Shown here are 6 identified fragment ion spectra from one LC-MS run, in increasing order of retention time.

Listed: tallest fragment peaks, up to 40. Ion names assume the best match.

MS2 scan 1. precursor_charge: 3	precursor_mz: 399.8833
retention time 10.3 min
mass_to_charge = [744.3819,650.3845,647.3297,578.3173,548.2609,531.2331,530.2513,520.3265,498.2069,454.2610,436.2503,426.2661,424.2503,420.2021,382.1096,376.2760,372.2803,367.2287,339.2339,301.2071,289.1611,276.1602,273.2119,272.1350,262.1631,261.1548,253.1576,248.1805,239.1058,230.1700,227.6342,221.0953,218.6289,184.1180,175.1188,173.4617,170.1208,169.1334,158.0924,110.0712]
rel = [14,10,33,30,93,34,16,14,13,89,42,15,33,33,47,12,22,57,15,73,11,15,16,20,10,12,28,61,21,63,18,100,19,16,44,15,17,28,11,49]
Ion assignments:
- y1 +R, 175.12
- y2 +N, 289.16
- y3 +M, 420.20
- y4 +Q, 548.26
- y5 +V, 647.33
- y6 +P, 744.38
- b1 +(+229.16)-H, 367.23
- b1^2, 184.12
- b2 +S, 454.26
- b2^2, 227.63
- b3^2 +P, 276.16
- b4 +V, 650.38
- y1-NH3, 158.09
- y2-NH3, 272.14
- y4-H2O, 530.25
- y4-NH3, 531.23
- b2-H2O, 436.25
- b2-H2O^2, 218.63
- a1, 339.23
- a2, 426.27
- imm H, 110.07
- intact tag, 230.17
Rank 1: (+229.16)-HSPVQMNR, 0.99
Source protein: F-BAR domain only protein 2 (FCHO2, Q0JRZ9)

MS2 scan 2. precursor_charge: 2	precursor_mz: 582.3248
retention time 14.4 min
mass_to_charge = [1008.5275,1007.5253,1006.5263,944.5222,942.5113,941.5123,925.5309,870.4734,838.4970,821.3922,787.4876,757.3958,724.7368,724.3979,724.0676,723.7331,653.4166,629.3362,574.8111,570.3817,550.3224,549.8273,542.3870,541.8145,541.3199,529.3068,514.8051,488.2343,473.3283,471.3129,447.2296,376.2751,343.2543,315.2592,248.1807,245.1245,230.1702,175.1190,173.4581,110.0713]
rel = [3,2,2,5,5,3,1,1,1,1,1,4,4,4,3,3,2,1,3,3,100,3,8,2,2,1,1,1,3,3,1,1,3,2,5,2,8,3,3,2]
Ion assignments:
- y1 +R, 175.12
- y4 +ANS, 447.23
- y7 +QVM(+15.99), 821.39
- b1 +(+229.16)-L, 343.25
- b2 +Q, 471.31
- b3 +V, 570.38
- y2-NH3, 245.12
- y6-CH4SO, 629.34
- y7-CH4SO, 757.40
- b4-CH4SO, 653.42
- b6-CH4SO, 838.50
- b7-CH4SO, 925.53
- a1, 315.26
- a3, 542.39
- p-CH4SO^2, 550.32
- intact tag, 230.17
Rank 1: (+229.16)-LQVM(+15.99)ANSR, 0.90
Source protein: Lysine--tRNA ligase (KARS1, Q15046)

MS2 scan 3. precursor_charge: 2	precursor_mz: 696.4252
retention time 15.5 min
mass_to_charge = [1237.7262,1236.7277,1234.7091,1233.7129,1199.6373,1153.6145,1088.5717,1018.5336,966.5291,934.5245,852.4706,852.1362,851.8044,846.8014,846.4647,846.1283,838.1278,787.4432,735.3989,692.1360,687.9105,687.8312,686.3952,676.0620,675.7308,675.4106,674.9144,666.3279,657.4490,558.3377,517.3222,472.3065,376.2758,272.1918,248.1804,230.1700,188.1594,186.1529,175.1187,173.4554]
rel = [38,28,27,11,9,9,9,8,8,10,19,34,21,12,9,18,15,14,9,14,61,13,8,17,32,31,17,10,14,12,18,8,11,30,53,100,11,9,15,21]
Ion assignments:
- y1 +K(+229.16), 376.28
- y4 +PIA, 657.45
- y7^2 +GYR, 517.32
- b4, 735.40
- p-NH3^2, 687.91
- intact tag, 230.17
Rank 1: (+229.16)-EGYRPIAK(+229.16), 0.90
Source protein: Isoform 3 of Dynein axonemal heavy chain 12 (DNAH12, Q6ZR08-3)

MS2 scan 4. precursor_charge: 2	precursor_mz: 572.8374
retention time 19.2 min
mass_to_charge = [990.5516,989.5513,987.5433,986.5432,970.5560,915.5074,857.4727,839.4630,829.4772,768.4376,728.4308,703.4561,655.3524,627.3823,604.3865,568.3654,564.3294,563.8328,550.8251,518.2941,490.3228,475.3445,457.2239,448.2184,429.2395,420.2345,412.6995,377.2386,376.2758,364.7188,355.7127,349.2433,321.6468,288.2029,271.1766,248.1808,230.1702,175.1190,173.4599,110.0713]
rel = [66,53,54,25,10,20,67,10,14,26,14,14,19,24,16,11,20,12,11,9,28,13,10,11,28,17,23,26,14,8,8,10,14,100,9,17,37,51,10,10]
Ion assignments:
- y1 +R, 175.12
- y2 +I, 288.20
- y4 +TE, 518.29
- y5 +H, 655.35
- y6 +L, 768.44
- b1 +(+229.16)-F, 377.24
- b2 +L, 490.32
- b3 +H, 627.38
- b4 +T, 728.43
- b4^2, 364.72
- b5 +E, 857.47
- b5^2, 429.24
- b6 +I, 970.56
- y2-NH3, 271.18
- b4-H2O^2, 355.71
- b5-H2O, 839.46
- b5-H2O^2, 420.23
- a1, 349.24
- a5, 829.48
- p-H2O^2, 563.83
- p-NH3^2, 564.33
- imm H, 110.07
- intact tag, 230.17
Rank 1: (+229.16)-FLHTEIR, 0.99
Source protein: Presequence protease, mitochondrial (PITRM1, Q5JRX3)

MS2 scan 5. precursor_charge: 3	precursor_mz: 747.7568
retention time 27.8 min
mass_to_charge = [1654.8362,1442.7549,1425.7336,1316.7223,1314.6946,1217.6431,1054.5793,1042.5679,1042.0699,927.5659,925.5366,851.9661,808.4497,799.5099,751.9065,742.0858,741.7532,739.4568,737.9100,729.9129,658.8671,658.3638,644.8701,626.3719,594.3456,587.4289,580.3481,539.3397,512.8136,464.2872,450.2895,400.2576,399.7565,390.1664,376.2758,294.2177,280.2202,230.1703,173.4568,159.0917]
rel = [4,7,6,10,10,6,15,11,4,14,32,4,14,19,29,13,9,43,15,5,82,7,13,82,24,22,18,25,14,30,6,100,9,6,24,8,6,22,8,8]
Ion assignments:
- y1 +K(+229.16), 376.28
- y2 +Y, 539.34
- y3 +S, 626.37
- y4 +L, 739.46
- y5 +W, 925.54
- y6 +E, 1054.58
- y7 +Y, 1217.64
- y8 +P, 1314.69
- y9 +Q, 1442.75
- y11 +PD, 1654.84
- b1 +(+229.16)-K(+229.16), 587.43
- b1^2, 294.22
- b3 +PD, 799.51
- b3^2, 400.26
- b4 +Q, 927.57
- b4^2, 464.29
- b5^2 +P, 512.81
- b6^2 +Y, 594.35
- b7 +E, 1316.72
- b7^2, 658.87
- b8^2 +W, 751.91
- b9^2 +L, 808.45
- b10^2 +S, 851.97
- y9-NH3, 1425.73
- p-H2O^3, 741.75
- p-NH3^3, 742.09
- internal PYE, 390.17
- imm W, 159.09
- intact tag, 230.17
Rank 1: (+229.16)-K(+229.16)PDQPYEWLSYK(+229.16), 0.99
Source protein: Long-chain-fatty-acid--CoA ligase 1 (ACSL1, P33121)

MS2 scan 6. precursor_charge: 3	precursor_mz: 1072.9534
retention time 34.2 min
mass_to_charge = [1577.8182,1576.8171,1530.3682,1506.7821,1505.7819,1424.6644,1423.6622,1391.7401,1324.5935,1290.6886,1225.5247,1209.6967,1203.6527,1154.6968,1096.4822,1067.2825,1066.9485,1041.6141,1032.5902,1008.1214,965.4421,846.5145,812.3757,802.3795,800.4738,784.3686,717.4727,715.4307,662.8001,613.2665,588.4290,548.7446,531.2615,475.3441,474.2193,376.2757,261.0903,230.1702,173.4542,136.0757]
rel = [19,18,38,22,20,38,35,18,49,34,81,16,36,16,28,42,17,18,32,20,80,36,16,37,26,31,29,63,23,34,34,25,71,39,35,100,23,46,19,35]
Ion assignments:
- y1 +K(+229.16), 376.28
- y4 +PQN, 715.43
- b5, 800.47
- b7 +QL, 1041.61
- b8 +I, 1154.70
- b13^2, 1008.12
- p-H2O^3, 1066.95
- p-NH3^3, 1067.28
- imm Y, 136.08
- intact tag, 230.17
Rank 1: (+42.01)-ATLK(+229.16)DQLIYNLLK(+229.16)EEQTPQNK(+229.16), 0.90
Source protein: L-lactate dehydrogenase A chain (LDHA, P00338)

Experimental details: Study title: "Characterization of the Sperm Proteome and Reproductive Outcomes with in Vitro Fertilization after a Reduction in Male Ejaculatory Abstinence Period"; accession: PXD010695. Biological source: Homo sapiens. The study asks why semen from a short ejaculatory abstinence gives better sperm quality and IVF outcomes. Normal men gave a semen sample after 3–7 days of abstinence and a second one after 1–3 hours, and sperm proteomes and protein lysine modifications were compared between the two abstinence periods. Recorded for this sample: material: sperm from semen; clinical group: normal. The sample was digested using trypsin. Which instrument and fragmentation? Orbitrap Fusion and HCD.